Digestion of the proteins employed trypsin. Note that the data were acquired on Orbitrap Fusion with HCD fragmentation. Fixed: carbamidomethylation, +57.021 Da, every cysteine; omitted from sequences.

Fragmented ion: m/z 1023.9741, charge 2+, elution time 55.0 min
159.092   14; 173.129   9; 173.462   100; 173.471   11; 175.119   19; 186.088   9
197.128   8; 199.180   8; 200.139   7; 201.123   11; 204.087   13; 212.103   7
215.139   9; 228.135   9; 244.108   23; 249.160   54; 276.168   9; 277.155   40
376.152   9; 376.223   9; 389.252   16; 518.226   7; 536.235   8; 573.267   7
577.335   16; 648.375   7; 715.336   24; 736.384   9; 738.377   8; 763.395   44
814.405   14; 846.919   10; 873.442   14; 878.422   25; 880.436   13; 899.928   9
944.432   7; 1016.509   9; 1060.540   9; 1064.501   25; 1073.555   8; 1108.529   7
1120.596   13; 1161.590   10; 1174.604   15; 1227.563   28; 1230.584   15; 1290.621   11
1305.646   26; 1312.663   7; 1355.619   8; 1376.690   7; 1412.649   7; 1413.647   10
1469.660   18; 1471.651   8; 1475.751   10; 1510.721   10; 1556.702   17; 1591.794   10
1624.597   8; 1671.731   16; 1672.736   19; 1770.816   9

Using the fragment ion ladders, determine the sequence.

Precursor m/z = 1023.9741, charge = 2+, neutral mass = 2045.934 Da.

y series, C-terminal end first, starting from the mass of water plus a proton (19.018):
y1 175.119: +156.101 = R
y2 276.168: +101.049 = T
y3 389.252: +113.084 = L/I
y(n) 763.395: +374.143 = an unread stretch
y(n) 878.422: +115.027 = D
y(n) 1064.501: +186.079 = W
y(n) 1227.563: +163.062 = Y
y(n) 1355.619: +128.056 = Q
y(n) 1412.649: +57.030 = G
y(n) 1469.660: +57.011 = G
y(n) 1556.702: +87.042 = S
y(n) 1671.731: +115.029 = D
y(n) 1770.816: +99.085 = V
From: last y ion; to: whole peptide (MH+); difference: 276.12 = a mass that would fit E + F

b ladder from the N-terminus, baseline proton = 1.007:
b2 277.155: +276.148 = a mass that would fit L/I + Y
b3 376.223: +99.068 = V

The steps fix [276.148 Da]VDSGGQYWD[374.143 Da]LTR, where a mass stands for residues that they leave open. L is written for L/I.

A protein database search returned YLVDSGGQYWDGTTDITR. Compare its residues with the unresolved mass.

YL accounts for the 276.148 gap (calc. 276.147).
GTTD accounts for the 374.143 gap (calc. 374.144).
Total: 2045.933 Da calculated, 2045.934 Da from the precursor.

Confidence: 0.99
What each peak is: 159.092 -> immonium W, 175.119 -> y(1), 249.160 -> a(2), 276.168 -> y(2), 277.155 -> b(2), 376.223 -> b(3), 389.252 -> y(3), 763.395 -> y(7), 878.422 -> y(8), 1064.501 -> y(9), 1227.563 -> y(10), 1355.619 -> y(11), 1412.649 -> y(12), 1413.647 -> y(12) M+1, 1469.660 -> y(13), 1556.702 -> y(14), 1671.731 -> y(15), 1672.736 -> y(15) M+1, 1770.816 -> y(16)